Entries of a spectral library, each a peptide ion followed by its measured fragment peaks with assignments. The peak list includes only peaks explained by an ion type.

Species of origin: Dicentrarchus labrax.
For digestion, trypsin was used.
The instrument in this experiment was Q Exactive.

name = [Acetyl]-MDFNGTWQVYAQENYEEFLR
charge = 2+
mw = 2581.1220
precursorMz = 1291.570
Peak	Product m/z	Intensity	Ion
1	235.108	130	int. YA
2	255.109	34	int. NGT-H2O
3	262.119	74	int. FN
4	263.102	65	int. DF
5	273.119	27	int. NGT
6	288.203	92	y2
7	289.085	145	b2
8	315.145	87	int. WQ
9	377.145	102	int. DFN
10	408.159	100	a3
11	414.214	36	int. WQV
12	434.167	25	int. DFNG
13	435.272	196	y3
14	436.153	221	b3
15	535.216	43	int. QENY
16	550.196	91	b4
17	564.314	165	y4
18	589.204	26	b5-H2O
19	607.218	292	b5
20	680.270	32	a6
21	690.255	256	b6-H2O
22	693.356	133	y5
23	708.265	183	b6
24	856.419	95	y6
25	876.334	328	b7-H2O
26	894.351	29	b7
27	953.436	34	y7-NH3
28	970.462	213	y7
29	1004.394	61	b8-H2O
30	1081.495	31	y8-H2O
31	1099.505	232	y8
32	1103.462	44	b9-H2O
33	1121.472	106	b9
34	1209.551	33	y9-H2O
35	1210.544	86	y9-NH3
36	1227.564	289	y9
37	1281.578	33	y10-NH3
38	1298.601	585	y10
39	1444.643	65	y11-NH3
40	1461.664	999	y11
41	1543.703	28	y12-NH3
42	1560.733	384	y12
43	1670.784	27	y13-H2O
44	1671.766	98	y13-NH3
45	1688.792	276	y13
46	1874.872	170	y14
47	2032.947	51	y16
P(correct): 99%

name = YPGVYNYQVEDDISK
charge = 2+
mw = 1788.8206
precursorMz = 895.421
Peak	Product m/z	Intensity	Ion
1	129.102	902	y1-H2O
2	136.076	999	immonium Y
3	147.113	455	y1
4	216.134	243	y2-H2O
5	234.145	687	y2
6	254.150	545	int. PGV
7	261.123	318	b2
8	318.145	406	b3
9	389.217	676	a4
10	417.211	460	b4
11	694.317	287	b6
12	915.440	349	y8-H2O
13	1096.515	390	y9
14	1210.558	304	y10
15	1373.626	316	y11
16	1374.627	407	y11 isotope
P(correct): 99%

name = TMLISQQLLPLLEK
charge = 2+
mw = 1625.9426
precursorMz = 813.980
Peak	Product m/z	Intensity	Ion
1	129.102	339	y1-H2O
2	130.086	146	y1-NH3
3	147.113	293	y1
4	173.128	240	int. IS-CO
5	183.149	164	int. LP-CO
6	199.180	232	int. LI-CO
7	201.123	163	int. IS
8	205.100	533	a2
9	211.144	195	int. LP
10	216.098	136	int. SQ
11	227.175	116	int. LI
12	233.095	999	b2
13	243.134	118	int. LE
14	245.130	82	int. ML
15	258.145	90	y2-H2O
16	276.155	143	y2
17	346.179	480	b3
18	389.241	77	y3
19	599.376	986	y5
20	712.458	167	y6
21	825.543	153	y7
22	936.570	95	y8-NH3
23	953.600	119	y8
24	1151.669	96	y10-NH3
25	1168.694	339	y10
26	1281.775	101	y11
P(correct): 99%

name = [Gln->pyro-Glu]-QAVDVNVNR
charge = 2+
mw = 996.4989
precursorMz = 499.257
Peak	Product m/z	Intensity	Ion
1	72.082	999	immonium V
2	84.045	27	a1
3	87.056	15	immonium N
4	88.040	17	immonium D
5	112.087	24	immonium R-NH3
6	155.081	42	a2
7	158.092	13	y1-NH3
8	175.119	148	y1
9	183.077	53	b2
10	186.123	28	int. VN-CO
11	187.108	188	int. VD-CO
12	214.119	48	int. VN
13	215.103	221	int. VD
14	254.150	147	a3
15	272.135	88	y2-NH3
16	282.145	180	b3
17	289.162	187	y2
18	301.174	12	y5(2+)
19	329.146	35	int. DVN
20	369.176	59	a4
21	371.204	23	y3-NH3
22	388.230	185	y3
23	397.172	277	b4
24	428.214	14	int. VDVN
25	468.248	25	a5
26	485.247	82	y4-NH3
27	496.240	22	b5
28	502.273	602	y4
29	584.316	16	y5-NH3
30	601.341	206	y5
31	698.359	10	y6-H2O
32	699.342	19	y6-NH3
33	716.368	202	y6
P(correct): 99%

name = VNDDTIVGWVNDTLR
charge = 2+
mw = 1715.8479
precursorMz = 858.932
Peak	Product m/z	Intensity	Ion
1	175.119	121	y1
2	187.144	50	int. TI-CO
3	197.092	49	b2-NH3
4	197.128	49	int. TI-H2O
5	214.118	123	b2
6	215.139	51	int. TI
7	230.077	101	int. ND
8	314.097	63	int. DDT-H2O
9	332.109	73	int. DDT
10	345.104	66	int. NDD
11	389.250	154	y3
12	444.171	63	b4
13	446.151	61	int. NDDT
14	527.208	79	b5-H2O
15	528.194	53	b5-NH3
16	545.220	70	b5
17	618.321	120	y5
18	640.293	68	b6-H2O
19	658.303	61	b6
20	717.387	205	y6
21	903.468	242	y7
22	960.488	999	y8
23	1059.557	698	y9
24	1172.643	181	y10
25	1273.681	93	y11
26	1503.747	49	y13
27	1504.746	69	y13 isotope
P(correct): 99%